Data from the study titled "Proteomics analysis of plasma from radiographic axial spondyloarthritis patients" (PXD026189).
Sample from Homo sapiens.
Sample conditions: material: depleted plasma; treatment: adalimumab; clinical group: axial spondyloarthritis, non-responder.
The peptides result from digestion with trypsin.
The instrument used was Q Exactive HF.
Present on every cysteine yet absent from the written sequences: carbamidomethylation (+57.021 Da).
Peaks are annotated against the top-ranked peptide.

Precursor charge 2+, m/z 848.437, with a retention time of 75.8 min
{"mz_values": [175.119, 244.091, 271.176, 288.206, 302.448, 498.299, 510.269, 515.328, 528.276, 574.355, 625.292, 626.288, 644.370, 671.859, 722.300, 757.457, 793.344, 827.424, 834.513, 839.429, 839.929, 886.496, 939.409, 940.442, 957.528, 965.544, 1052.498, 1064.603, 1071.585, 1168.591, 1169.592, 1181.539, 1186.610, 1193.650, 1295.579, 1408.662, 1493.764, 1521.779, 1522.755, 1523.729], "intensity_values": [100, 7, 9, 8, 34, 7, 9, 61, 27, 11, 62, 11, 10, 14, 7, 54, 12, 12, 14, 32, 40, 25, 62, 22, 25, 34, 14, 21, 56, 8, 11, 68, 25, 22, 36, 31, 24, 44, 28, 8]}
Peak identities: [(175.119, "y1"), (244.091, "internal-EN"), (271.176, "y2-NH3"), (288.206, "y2"), (498.299, "y4-NH3"), (510.269, "b4"), (515.328, "y4"), (625.292, "b5"), (644.370, "y5"), (671.859, "y11++"), (722.300, "b6-NH3"), (757.457, "y6"), (793.344, "b7-NH3"), (839.429, "precursor-H2O++"), (839.929, "precursor-NH3++"), (886.496, "y7"), (939.409, "b8"), (957.528, "y8"), (1052.498, "b9"), (1071.585, "y9"), (1168.591, "y10-H2O"), (1169.592, "y10-NH3"), (1181.539, "b10"), (1186.610, "y10"), (1295.579, "b11"), (1408.662, "b12"), (1493.764, "a13"), (1521.779, "b13")]
Candidates, best first:
1) (-17.03)-QLERDNAELENLIR (very strong)
PTMs: cyclisation to pyroglutamate on the N-terminus; Calculated monoisotopic mass: 1694.8588 Da; Matched intensity: 78%; Cleavages seen: 11 of 13; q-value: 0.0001; Measured neutral mass: 1694.859 Da